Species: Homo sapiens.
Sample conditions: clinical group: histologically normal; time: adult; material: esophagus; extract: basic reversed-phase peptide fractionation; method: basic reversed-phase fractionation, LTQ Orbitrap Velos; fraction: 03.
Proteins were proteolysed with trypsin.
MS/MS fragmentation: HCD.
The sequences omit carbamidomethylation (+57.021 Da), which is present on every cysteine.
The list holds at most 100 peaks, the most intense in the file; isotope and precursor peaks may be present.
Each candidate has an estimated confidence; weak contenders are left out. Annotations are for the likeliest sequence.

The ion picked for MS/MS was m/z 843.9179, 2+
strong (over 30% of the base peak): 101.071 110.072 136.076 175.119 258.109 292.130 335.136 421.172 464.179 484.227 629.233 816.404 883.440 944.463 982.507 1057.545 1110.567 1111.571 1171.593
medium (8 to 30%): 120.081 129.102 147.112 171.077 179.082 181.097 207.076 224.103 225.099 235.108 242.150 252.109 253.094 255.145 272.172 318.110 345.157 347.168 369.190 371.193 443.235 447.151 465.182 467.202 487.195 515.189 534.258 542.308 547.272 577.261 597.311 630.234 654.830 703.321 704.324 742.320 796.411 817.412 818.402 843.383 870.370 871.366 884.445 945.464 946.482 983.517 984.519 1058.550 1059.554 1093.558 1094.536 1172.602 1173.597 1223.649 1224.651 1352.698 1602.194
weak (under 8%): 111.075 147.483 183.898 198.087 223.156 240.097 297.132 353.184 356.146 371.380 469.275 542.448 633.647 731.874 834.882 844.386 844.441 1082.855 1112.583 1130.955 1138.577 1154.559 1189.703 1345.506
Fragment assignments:
175.119 y1
347.168 y3
484.227 y4
597.311 y5
796.411 y7
883.440 y8
982.507 y9
1110.567 y10
1223.649 y11
1352.698 y12
207.076 b1
335.136 b2
464.179 b3
577.261 b4
467.202 y4-NH3
547.272 y10-NH3++
731.874 y13-H2O++
318.110 b2-NH3
447.151 b3-NH3
179.082 a1
240.097 int QE-H2O
242.150 int LQ
258.109 int QE
353.184 int QEL-H2O
371.193 int QEL
101.071 Imm-Q
110.072 Imm-H
136.076 Imm-Y
111.075 Imm-H 13C
465.182 b3 13C
884.445 y8 13C
983.517 y9 13C
984.519 y9 13C2
1111.571 y10 13C
1112.583 y10 13C2
1224.651 y11 13C
Candidate: [Carbamyl]-YQELQVSAQLHGDR
Confidence: 99%
Modified residues: carbamylation on the N-terminus | Monoisotopic mass: 1685.8121 Da | Explained intensity: 51% | Protein: Keratin, type II cytoskeletal 78 (KRT78, Q8N1N4) | Position in protein: 308-321 | Organism: Homo sapiens